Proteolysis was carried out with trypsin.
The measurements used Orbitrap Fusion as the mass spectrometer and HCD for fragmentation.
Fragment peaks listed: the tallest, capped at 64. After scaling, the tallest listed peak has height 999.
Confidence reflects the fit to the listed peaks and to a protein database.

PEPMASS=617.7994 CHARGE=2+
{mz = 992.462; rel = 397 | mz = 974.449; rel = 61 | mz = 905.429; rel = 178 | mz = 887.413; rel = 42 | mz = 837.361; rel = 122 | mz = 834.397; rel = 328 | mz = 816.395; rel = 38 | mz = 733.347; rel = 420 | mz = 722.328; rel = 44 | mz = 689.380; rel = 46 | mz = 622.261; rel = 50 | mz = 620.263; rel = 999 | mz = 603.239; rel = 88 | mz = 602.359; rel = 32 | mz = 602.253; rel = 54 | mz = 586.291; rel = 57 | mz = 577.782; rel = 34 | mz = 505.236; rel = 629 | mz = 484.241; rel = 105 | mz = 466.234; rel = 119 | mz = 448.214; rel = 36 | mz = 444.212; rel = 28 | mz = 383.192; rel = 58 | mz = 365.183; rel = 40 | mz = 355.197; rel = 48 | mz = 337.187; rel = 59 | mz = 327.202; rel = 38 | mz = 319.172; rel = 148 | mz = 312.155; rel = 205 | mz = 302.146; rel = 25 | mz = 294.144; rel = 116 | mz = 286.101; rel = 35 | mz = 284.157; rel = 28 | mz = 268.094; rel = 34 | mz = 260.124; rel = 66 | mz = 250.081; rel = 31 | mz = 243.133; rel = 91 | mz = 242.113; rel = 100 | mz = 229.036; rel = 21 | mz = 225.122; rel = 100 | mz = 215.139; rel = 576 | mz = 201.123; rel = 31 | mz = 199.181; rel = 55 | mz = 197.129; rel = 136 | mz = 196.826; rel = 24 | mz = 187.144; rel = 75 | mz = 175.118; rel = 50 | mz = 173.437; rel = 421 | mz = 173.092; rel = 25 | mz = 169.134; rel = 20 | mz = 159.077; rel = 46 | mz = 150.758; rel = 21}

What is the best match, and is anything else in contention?
ELSATIDGEGSR
Estimated probability: 99%

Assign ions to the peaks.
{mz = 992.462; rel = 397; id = y10 | mz = 974.449; rel = 61; id = y10-H2O | mz = 905.429; rel = 178; id = y9 | mz = 887.413; rel = 42; id = y9-H2O | mz = 837.361; rel = 122; id = n/a | mz = 834.397; rel = 328; id = y8 | mz = 816.395; rel = 38; id = n/a | mz = 733.347; rel = 420; id = y7 | mz = 722.328; rel = 44; id = n/a | mz = 689.380; rel = 46; id = n/a | mz = 622.261; rel = 50; id = n/a | mz = 620.263; rel = 999; id = y6 | mz = 603.239; rel = 88; id = y6-NH3 | mz = 602.359; rel = 32; id = n/a | mz = 602.253; rel = 54; id = y6-H2O | mz = 586.291; rel = 57; id = n/a | mz = 577.782; rel = 34; id = n/a | mz = 505.236; rel = 629; id = y5 | mz = 484.241; rel = 105; id = b5-H2O | mz = 466.234; rel = 119; id = n/a | mz = 448.214; rel = 36; id = y4 | mz = 444.212; rel = 28; id = y9-H2O^2 | mz = 383.192; rel = 58; id = b4-H2O | mz = 365.183; rel = 40; id = n/a | mz = 355.197; rel = 48; id = n/a | mz = 337.187; rel = 59; id = n/a | mz = 327.202; rel = 38; id = n/a | mz = 319.172; rel = 148; id = y3 | mz = 312.155; rel = 205; id = b3-H2O | mz = 302.146; rel = 25; id = y3-NH3 | mz = 294.144; rel = 116; id = n/a | mz = 286.101; rel = 35; id = n/a | mz = 284.157; rel = 28; id = n/a | mz = 268.094; rel = 34; id = n/a | mz = 260.124; rel = 66; id = int SAT | mz = 250.081; rel = 31; id = n/a | mz = 243.133; rel = 91; id = b2 | mz = 242.113; rel = 100; id = int SAT-H2O | mz = 229.036; rel = 21; id = n/a | mz = 225.122; rel = 100; id = b2-H2O | mz = 215.139; rel = 576; id = a2 | mz = 201.123; rel = 31; id = int LS | mz = 199.181; rel = 55; id = n/a | mz = 197.129; rel = 136; id = n/a | mz = 196.826; rel = 24; id = n/a | mz = 187.144; rel = 75; id = n/a | mz = 175.118; rel = 50; id = y1 | mz = 173.437; rel = 421; id = n/a | mz = 173.092; rel = 25; id = int AT | mz = 169.134; rel = 20; id = n/a | mz = 159.077; rel = 46; id = int SA | mz = 150.758; rel = 21; id = n/a}

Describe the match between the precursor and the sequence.
The computed m/z is 617.7991; the error is therefore +0.4 ppm.

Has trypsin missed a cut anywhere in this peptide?
No, none.